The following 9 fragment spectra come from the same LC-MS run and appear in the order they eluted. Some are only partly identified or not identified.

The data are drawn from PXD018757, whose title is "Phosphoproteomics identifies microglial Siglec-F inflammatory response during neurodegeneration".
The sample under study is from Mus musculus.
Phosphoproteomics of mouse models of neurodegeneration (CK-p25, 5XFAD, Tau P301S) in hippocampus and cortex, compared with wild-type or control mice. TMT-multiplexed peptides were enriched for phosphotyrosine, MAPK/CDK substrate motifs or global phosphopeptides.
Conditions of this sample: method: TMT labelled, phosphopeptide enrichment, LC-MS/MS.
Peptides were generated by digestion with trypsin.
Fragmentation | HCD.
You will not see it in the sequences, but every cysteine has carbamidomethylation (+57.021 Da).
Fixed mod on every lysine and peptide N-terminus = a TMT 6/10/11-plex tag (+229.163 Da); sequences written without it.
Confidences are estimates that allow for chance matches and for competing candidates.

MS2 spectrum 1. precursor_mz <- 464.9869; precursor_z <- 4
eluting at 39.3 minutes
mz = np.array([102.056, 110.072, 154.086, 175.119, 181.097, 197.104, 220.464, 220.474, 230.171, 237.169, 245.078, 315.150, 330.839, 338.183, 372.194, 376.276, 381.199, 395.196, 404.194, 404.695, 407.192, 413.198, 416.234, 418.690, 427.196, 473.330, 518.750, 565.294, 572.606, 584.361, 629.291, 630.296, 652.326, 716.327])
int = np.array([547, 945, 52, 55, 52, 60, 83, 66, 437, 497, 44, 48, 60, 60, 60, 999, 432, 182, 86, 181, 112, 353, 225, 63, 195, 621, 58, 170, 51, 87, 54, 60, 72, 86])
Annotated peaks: E immonium 102.06, H immonium 110.07, cleaved tag 230.17, y2^2+ 237.17, int DE 245.08, b3^2+ 315.15, int SHL 338.18, y1 376.28, b5^2+ 427.20, y2 473.33, b3-CH4SO 565.29, y3-H2O 584.36, b3 629.29, b4-CH4SO 652.33, b4 716.33
Suggested sequence: M(+15.99)HDSHLSSDEPK [very likely]

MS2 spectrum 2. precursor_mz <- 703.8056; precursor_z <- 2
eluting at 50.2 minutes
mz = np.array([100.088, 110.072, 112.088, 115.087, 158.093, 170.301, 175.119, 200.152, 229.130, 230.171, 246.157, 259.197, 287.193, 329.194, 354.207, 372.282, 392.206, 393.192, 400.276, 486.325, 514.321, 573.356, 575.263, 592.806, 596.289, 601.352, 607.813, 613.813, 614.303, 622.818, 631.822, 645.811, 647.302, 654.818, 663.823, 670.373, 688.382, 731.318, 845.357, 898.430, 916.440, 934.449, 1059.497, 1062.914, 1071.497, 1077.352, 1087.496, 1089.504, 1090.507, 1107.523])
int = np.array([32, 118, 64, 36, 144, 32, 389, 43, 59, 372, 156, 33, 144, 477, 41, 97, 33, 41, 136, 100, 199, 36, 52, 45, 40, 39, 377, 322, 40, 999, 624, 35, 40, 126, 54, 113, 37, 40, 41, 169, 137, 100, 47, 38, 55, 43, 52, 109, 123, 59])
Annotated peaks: R-NH3 immonium 112.09, y1-NH3 158.09, y1 175.12, y2-NH3 229.13, cleaved tag 230.17, y2 246.16, a1 259.20, b1 287.19, y3-CH4SO 329.19, a2 372.28, y3 393.19, b2 400.28, a3 486.33, b3 514.32, a4 573.36, y5-CH4SO 575.26, b4 601.35, prec-H3PO4^2+ 654.82, b5-H3PO4 670.37, b7-H3PO4 916.44
Suggested sequence: GLNSS(+79.97)MDM(+15.99)AR [very likely]

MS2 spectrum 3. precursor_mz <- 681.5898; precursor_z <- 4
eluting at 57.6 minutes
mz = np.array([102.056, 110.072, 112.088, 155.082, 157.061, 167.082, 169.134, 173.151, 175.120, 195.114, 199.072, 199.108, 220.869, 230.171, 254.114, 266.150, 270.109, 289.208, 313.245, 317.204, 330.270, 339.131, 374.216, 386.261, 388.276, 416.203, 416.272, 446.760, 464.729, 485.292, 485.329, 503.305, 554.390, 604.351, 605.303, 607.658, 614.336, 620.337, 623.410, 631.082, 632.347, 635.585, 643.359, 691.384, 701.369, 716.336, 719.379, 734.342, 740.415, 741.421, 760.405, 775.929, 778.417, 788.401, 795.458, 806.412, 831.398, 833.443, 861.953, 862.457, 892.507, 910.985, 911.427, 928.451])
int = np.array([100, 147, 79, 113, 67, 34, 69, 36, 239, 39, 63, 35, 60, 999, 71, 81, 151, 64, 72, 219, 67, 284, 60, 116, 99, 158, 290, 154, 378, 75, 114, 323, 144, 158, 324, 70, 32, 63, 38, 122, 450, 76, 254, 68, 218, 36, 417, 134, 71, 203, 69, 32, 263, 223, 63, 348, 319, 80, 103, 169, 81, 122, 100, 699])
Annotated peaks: E immonium 102.06, R-NH3 immonium 112.09, int PG 155.08, y1 175.12, int PP 195.11, cleaved tag 230.17, int PGD 270.11, a1 289.21, b1 317.20, y4 374.22, a2 388.28, y9^2+ 416.20, b2 416.27, y10^2+ 464.73, b3-H2O 485.29, b3 503.31, int PVK 554.39, a4 604.35, y7 605.30, b4-H2O 614.34, b4 632.35, y11^2+ 643.36, a5 691.38, b5-H2O 701.37, y8-H2O 716.34, b5 719.38, y8 734.34, y13^2+ 741.42, y14-H3PO4^2+ 775.93, a6 778.42, b6-H2O 788.40, b6 806.41, y9 831.40, y15-H3PO4^2+ 833.44, y16-H3PO4^2+ 861.95, y16-H3PO4^2+ isotope 862.46, y10-NH3 911.43, y10 928.45
Suggested sequence: SVSESSPGDS(+79.97)PVKPPEGSSGAAR [near certain]

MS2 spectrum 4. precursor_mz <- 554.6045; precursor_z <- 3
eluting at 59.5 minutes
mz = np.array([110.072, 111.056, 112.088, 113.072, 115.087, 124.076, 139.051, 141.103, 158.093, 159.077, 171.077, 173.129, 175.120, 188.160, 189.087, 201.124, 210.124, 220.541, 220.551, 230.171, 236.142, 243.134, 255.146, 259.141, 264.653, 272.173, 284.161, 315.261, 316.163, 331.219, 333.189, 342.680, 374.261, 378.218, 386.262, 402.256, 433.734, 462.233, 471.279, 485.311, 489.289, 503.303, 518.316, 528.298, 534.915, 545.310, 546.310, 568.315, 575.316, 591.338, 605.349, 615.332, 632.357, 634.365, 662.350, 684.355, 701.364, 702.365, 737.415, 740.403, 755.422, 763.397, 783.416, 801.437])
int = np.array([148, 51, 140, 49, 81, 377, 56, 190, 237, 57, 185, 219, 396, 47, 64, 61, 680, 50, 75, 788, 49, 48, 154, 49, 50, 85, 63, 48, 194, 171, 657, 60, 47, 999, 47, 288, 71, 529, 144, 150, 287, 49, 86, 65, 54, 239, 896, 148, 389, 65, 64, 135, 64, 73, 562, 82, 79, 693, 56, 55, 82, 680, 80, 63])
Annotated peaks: R-NH3 immonium 112.09, y1-NH3 158.09, int AS 159.08, int TS-H2O 171.08, int VT-CO 173.13, y1 175.12, int TS 189.09, int VT 201.12, cleaved tag 230.17, int LE 243.13, y2-NH3 259.14, y3-NH3 316.16, b1 331.22, y3 333.19, a2 374.26, b2 402.26, y4 462.23, b3-H2O 471.28, b3 489.29, a4 518.32, b4-H2O 528.30, b4 546.31, y5 575.32, b5-H3PO4 615.33, y6 662.35, b6-H3PO4 702.37, y7 763.40, b7-H3PO4 801.44
Suggested sequence: TASGS(+79.97)SVTSLEGTR [toss-up] / TASGSS(+79.97)VTSLEGTR [long shot]
The doubt is over which residue is modified.

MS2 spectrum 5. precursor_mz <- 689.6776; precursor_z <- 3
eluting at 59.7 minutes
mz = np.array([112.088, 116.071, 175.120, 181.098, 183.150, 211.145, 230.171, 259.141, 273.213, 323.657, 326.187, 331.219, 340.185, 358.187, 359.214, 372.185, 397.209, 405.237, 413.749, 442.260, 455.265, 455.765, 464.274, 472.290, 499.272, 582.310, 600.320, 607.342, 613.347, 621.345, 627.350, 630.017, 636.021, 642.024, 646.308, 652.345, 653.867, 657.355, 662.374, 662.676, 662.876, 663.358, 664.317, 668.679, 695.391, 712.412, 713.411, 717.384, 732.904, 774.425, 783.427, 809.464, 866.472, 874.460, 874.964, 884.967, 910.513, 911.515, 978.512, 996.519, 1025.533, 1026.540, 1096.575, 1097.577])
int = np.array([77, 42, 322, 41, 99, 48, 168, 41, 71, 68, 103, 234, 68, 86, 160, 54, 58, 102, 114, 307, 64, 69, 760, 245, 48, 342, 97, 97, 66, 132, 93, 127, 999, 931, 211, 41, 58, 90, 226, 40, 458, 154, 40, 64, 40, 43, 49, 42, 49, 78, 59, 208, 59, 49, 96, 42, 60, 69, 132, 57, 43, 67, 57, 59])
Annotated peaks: R-NH3 immonium 112.09, y1 175.12, cleaved tag 230.17, y2-NH3 259.14, a1 331.22, b1 359.21, int PLAD 397.21, y7-NH3^2+ 405.24, y7^2+ 413.75, y4-NH3 455.27, y8-NH3^2+ 455.77, y8^2+ 464.27, y4 472.29, b3-CH4SO 499.27, b4-H3PO4 646.31, y12-NH3^2+ 653.87, y12^2+ 662.37, y6-NH3 712.41, y7-NH3 809.46, y8-NH3 910.51, y8-NH3 isotope 911.52, y9-NH3 1025.53, y10-NH3 1096.58, y10-NH3 isotope 1097.58
Suggested sequence: EM(+15.99)GT(+79.97)PLADTPTRPVTR [very likely]

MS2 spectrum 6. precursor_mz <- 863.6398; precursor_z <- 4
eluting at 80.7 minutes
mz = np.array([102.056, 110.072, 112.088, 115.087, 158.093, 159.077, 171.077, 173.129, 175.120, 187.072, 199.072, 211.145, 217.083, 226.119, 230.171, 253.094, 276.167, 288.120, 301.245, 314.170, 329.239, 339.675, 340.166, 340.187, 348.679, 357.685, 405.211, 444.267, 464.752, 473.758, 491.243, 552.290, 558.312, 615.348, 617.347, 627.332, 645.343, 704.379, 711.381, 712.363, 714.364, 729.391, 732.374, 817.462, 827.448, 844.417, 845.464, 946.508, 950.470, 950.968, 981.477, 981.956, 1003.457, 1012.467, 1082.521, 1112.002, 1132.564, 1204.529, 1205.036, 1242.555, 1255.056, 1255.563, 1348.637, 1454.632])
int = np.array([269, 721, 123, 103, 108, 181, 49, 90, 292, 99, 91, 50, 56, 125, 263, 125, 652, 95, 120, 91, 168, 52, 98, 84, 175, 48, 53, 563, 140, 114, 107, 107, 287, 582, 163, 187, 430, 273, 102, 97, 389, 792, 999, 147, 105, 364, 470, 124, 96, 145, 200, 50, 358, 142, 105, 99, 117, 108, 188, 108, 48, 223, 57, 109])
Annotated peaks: E immonium 102.06, H immonium 110.07, R-NH3 immonium 112.09, y1-NH3 158.09, int TG 159.08, y1 175.12, int GE 187.07, int ES-H2O 199.07, int PL 211.15, int ES 217.08, int PQ 226.12, cleaved tag 230.17, int HD 253.09, y2 276.17, int TGE 288.12, a1 301.25, b1 329.24, int PLE 340.19, y3 405.21, b2 444.27, y8^2+ 491.24, b3 558.31, y5 615.35, a4 617.35, b4-H2O 627.33, b4 645.34, a5 704.38, y6-H2O 711.38, y6-NH3 712.36, b5-H2O 714.36, y6 729.39, b5 732.37, a6 817.46, b6-H2O 827.45, y7 844.42, b6 845.46, b7 946.51, b16-H3PO4^2+ 950.47, b16-H3PO4^2+ isotope 950.97, y8 981.48, y17-H3PO4^2+ 1003.46, y9 1082.52, b9 1132.56, y21-H3PO4^2+ 1204.53, y21-H3PO4^2+ isotope 1205.04, y10 1242.56, y22-H3PO4^2+ 1255.06, b11 1348.64, y12 1454.63
Suggested sequence: VDNSSLTGESEPQTRS(+79.97)PDCTHDNPLETR [likely] / VDNSSLTGESEPQT(+79.97)RSPDCTHDNPLETR [long shot] / VDNSSLTGES(+79.97)EPQTRSPDCTHDNPLETR [long shot]
The doubt is over which residue is modified.

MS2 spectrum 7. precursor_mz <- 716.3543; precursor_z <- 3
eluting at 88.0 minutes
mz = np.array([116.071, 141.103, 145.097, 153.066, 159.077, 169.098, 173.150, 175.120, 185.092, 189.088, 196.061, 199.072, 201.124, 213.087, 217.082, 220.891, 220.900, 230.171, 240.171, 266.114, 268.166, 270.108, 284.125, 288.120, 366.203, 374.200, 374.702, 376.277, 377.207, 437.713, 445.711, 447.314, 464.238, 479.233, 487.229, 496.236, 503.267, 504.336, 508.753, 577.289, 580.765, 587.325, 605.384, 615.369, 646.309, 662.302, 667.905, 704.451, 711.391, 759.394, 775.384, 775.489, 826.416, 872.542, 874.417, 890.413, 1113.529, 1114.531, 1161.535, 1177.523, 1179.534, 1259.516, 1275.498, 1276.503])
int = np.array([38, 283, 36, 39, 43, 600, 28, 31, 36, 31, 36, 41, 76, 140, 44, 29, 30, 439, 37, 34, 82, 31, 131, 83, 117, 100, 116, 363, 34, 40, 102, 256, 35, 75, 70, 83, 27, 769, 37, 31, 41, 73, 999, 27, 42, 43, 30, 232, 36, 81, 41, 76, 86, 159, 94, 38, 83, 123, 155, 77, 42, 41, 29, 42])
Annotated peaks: int PA-CO 141.10, int TG 159.08, int PA 169.10, int DP-CO 185.09, int SE-CO 189.09, int SE-H2O 199.07, int VT 201.12, int DP 213.09, int SE 217.08, cleaved tag 230.17, int PAV 268.17, int DTA-H2O 270.11, int ADP 284.13, int DTA 288.12, y1 376.28, b1 377.21, y2 447.31, b2 464.24, y3 504.34, y4 605.38, b4-H3PO4 662.30, y5 704.45, b5-H3PO4 775.38, y6 775.49, y7 872.54, b6-H3PO4 890.41, b9-H3PO4 1177.52, b9 1275.50, b9 isotope 1276.50
Suggested sequence: M(+15.99)SES(+79.97)LDTADPAVTGAK [very likely]

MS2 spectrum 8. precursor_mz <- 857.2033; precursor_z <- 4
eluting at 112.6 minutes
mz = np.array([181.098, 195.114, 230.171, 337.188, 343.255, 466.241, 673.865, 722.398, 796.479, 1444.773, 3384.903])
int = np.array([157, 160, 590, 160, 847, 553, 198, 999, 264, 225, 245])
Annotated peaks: int PP 195.11, cleaved tag 230.17, b1 343.26, y4 466.24, y10^2+ 673.87, y11^2+ 722.40, b6 796.48, y27-H3PO4^2+ 1444.77
Suggested sequence: LPPASTPTS(+79.97)PSSPGLSPVPPPDKVDGFSR [long shot] / LPPASTPTSPSS(+79.97)PGLSPVPPPDKVDGFSR [long shot] / LPPASTPTSPSSPGLS(+79.97)PVPPPDKVDGFSR [long shot]
The doubt is over which residue is modified.

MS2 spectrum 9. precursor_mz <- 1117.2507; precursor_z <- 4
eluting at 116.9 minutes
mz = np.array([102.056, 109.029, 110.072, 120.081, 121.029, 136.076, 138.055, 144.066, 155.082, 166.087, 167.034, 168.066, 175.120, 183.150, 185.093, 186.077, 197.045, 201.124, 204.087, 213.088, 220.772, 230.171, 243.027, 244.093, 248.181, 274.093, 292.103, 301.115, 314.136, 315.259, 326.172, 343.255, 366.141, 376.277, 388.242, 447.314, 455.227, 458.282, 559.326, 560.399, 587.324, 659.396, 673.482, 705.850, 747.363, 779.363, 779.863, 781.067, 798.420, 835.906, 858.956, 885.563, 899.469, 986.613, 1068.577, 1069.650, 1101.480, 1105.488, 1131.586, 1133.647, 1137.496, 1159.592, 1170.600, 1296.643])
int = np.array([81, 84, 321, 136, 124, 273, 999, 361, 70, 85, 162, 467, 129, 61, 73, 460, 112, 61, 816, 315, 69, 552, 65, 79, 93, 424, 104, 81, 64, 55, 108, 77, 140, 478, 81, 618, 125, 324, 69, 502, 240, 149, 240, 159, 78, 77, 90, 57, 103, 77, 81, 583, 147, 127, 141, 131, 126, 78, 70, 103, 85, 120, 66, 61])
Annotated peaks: E immonium 102.06, H immonium 110.07, Y immonium 136.08, cleaved tag 230.17, int EGN 301.12, int TPD 314.14, a1 315.26, int PDI 326.17, b1 343.26, y1 376.28, y2 447.31, b2 458.28, a3 559.33, y3 560.40, b3 587.32, y4 673.48, b10^2+ 705.85, b11^2+ 779.36, b11^2+ isotope 779.86, b5 798.42, b12^2+ 835.91, y6 885.56, b6 899.47, y7 986.61, y8-CH4SO 1069.65, b17^2+ 1101.48, a8 1131.59, y8 1133.65, b8 1159.59, b9 1296.64
Suggested sequence: IDEPNTPYHNM(+15.99)IGDDEDAY(+79.97)SDSEGNEVM(+15.99)TPDILAK [toss-up] / IDEPNTPYHNM(+15.99)IGDDEDAYS(+79.97)DSEGNEVM(+15.99)TPDILAK [long shot] / IDEPNTPYHNM(+15.99)IGDDEDAYSDS(+79.97)EGNEVM(+15.99)TPDILAK [long shot]
The doubt is over which residue is modified.